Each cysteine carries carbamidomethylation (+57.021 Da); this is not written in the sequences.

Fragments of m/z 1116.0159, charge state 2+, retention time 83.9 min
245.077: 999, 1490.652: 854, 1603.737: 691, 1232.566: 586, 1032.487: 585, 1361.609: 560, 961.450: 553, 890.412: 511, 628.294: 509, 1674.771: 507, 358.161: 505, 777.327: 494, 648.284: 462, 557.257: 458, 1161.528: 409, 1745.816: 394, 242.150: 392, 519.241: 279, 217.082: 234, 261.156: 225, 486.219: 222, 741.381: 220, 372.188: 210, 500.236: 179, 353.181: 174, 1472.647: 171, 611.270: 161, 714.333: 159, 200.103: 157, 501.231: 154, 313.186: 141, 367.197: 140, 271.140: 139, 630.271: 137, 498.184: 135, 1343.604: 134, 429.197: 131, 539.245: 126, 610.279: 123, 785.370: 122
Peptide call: DELQAALEEAEAALEQ[Deamidated]EENK
Confidence: 99%
Modifications: deamidation on Q16 | Formula: C92H147N23O41 | Calculated monoisotopic mass: 2230.0125 Da | Precursor error: +2.1 ppm | Explained intensity: 92% | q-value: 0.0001
Ion assignments: 200.103 is internal QA, 217.082 is a2, 242.150 is internal LQ, 245.077 is b2, 261.156 is y2, 271.140 is internal QAA, 313.186 is internal LQA, 358.161 is b3, 372.188 is y3-H2O, 486.219 is b4, 501.231 is y4-H2O, 519.241 is y4, 539.245 is b5-H2O, 557.257 is b5, 610.279 is b6-H2O, 611.270 is b6-NH3, 628.294 is b6, 630.271 is y5-H2O, 648.284 is y5, 741.381 is b7, 777.327 is y6, 890.412 is y7, 961.450 is y8, 1032.487 is y9, 1161.528 is y10, 1232.566 is y11, 1343.604 is y12-H2O, 1361.609 is y12, 1472.647 is y13-H2O, 1490.652 is y13, 1603.737 is y14, 1674.771 is y15, 1745.816 is y16

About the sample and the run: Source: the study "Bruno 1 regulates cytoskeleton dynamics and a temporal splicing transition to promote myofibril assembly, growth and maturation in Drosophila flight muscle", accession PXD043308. Source organism: Drosophila melanogaster. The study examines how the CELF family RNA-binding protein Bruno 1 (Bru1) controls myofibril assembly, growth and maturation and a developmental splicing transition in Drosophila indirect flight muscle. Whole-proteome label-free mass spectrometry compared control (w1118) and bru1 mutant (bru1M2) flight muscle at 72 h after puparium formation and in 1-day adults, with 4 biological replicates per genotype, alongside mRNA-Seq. Experimental condition: material: flight muscle. Protease for the digest: trypsin. Recorded with HCD fragmentation (instrument: Q Exactive HF).